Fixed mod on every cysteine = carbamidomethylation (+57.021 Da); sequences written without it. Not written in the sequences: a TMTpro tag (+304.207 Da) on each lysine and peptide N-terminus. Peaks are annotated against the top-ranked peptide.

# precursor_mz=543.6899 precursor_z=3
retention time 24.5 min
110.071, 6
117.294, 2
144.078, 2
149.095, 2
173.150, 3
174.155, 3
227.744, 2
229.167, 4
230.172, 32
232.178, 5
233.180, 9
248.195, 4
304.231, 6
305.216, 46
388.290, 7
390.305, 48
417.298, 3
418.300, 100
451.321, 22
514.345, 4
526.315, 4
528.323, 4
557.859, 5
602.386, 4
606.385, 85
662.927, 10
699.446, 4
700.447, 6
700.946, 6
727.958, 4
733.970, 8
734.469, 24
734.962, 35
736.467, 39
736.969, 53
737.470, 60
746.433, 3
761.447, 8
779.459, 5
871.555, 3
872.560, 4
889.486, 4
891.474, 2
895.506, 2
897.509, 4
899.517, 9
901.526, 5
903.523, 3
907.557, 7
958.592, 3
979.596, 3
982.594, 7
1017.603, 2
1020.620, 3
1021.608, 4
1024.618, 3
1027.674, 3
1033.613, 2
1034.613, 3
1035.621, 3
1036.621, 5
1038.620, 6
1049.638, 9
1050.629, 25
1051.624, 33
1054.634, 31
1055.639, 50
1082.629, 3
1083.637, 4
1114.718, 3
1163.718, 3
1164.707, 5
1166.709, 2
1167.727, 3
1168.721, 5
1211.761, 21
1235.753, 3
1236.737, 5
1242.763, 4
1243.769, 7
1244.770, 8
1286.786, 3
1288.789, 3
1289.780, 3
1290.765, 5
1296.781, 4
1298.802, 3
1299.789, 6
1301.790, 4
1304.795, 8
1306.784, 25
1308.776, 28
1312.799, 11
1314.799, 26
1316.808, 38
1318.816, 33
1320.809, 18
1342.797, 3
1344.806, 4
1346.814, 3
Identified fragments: 418.300 -> b1, 606.385 -> y6^2, 390.305 -> a1, 305.216 -> cleaved tag, 451.321 -> y1, 1211.761 -> y6, 761.447 -> int(PSGSK), 557.859 -> y5^2, 514.345 -> y4^2, 602.386 -> b3, 1027.674 -> y4, 1114.718 -> y5, 746.433 -> b5
Candidates:
1. LPSGSKK - strong
Modifications: only the fixed ones | Formula: C55[13C]21H132N12[15N]6O19 | Monoisotopic mass: 1628.0443 Da | Mass error: +2.2 ppm | Share of listed intensity explained: 29% | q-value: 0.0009 | Source protein: Large ribosomal subunit protein uL2 (RPL8, P62917) | Position in protein: 150-156 | Species: Homo sapiens | Residues whose order the peaks leave open: G4-S5

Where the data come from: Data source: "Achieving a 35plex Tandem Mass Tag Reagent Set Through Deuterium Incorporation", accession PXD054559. The sample comes from Homo sapiens. Sample conditions: material: cells. The peptides come from proteins digested with trypsin. Acquired with HCD fragmentation.